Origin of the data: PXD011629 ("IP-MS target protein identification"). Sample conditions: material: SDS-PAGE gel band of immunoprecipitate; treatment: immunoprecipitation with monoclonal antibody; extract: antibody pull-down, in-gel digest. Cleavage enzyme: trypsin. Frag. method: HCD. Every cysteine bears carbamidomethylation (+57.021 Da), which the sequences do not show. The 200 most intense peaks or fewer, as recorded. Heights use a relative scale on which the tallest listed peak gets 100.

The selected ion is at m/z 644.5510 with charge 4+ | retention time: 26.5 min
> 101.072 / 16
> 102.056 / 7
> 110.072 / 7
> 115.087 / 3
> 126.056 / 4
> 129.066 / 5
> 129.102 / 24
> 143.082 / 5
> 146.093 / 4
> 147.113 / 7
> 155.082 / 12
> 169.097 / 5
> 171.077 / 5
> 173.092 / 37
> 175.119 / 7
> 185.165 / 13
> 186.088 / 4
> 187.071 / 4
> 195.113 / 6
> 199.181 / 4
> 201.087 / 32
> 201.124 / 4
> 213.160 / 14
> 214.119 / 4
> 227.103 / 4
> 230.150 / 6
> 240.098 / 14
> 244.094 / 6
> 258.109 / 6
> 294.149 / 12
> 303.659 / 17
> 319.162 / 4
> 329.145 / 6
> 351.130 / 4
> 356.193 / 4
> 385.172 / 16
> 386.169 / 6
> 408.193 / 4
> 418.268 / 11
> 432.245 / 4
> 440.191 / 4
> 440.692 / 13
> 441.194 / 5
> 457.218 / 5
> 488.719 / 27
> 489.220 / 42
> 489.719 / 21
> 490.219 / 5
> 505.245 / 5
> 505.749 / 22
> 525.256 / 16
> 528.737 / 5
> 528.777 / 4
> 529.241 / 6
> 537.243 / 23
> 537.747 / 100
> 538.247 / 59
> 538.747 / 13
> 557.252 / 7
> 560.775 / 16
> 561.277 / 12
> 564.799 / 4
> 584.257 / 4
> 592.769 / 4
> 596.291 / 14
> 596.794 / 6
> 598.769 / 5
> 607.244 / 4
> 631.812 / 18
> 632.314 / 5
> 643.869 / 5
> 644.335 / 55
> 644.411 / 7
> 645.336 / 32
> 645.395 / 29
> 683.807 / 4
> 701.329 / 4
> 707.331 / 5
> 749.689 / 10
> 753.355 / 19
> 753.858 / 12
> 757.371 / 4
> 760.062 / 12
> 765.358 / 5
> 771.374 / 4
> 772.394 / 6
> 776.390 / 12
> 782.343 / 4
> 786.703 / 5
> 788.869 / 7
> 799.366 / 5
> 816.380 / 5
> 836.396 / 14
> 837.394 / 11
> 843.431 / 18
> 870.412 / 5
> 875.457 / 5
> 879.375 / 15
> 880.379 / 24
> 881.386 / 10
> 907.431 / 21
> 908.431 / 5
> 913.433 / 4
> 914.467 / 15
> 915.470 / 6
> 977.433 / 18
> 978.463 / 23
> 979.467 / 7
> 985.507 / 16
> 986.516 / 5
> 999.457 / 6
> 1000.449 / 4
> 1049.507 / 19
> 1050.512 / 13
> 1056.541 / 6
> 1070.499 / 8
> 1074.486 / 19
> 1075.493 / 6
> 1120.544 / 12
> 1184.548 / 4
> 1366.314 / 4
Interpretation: AEQQQREEAGGEAAAAAAAERGEM[+15.9949]K, 99%
Elemental formula: C101H167N35O42S
Calculated mass: 2574.1729 Da
Precursor error: +0.8 ppm
Bond coverage: 16 of 24
Residues the ladder does not order: A1-E2, Q4-E7, E20-E23
Peak labels: y1 147.113, y2 294.149, y6 765.358, y7 836.396, y8 907.431, y9 978.463, y10 1049.507, y10++ 525.256, y11 1120.544, y11++ 560.775, y12++ 596.291, y13++ 631.812, y16++ 753.355, y17++ 788.869, y22+++ 749.689, b2 201.087, b3 329.145, b7 870.412, b8 999.457, b11++ 592.769, b16++ 799.366, y1-H2O 129.102, y2-CH4SO 230.150, y7-CH4SO 772.394, y8-CH4SO 843.431, y9-CH4SO 914.467, y10-CH4SO 985.507, y11-CH4SO 1056.541, y11-CH4SO++ 528.777, b11-NH3++ 584.257, b13-H2O++ 683.807, a2 173.092, int AGG 186.088, int AAA 214.119, int EAG-H2O 240.098, int GGE 244.094, int EAG 258.109, int EQQ 386.169, immonium Q 101.072, immonium E 102.056, y11++ 13C 561.277, y12++ 13C 596.794, y13++ 13C 632.314, y16++ 13C 753.858, y7 13C 837.394, y8 13C 908.431, y9-CH4SO 13C 915.470, y9 13C 979.467, y10-CH4SO 13C 986.516, y10 13C 1050.512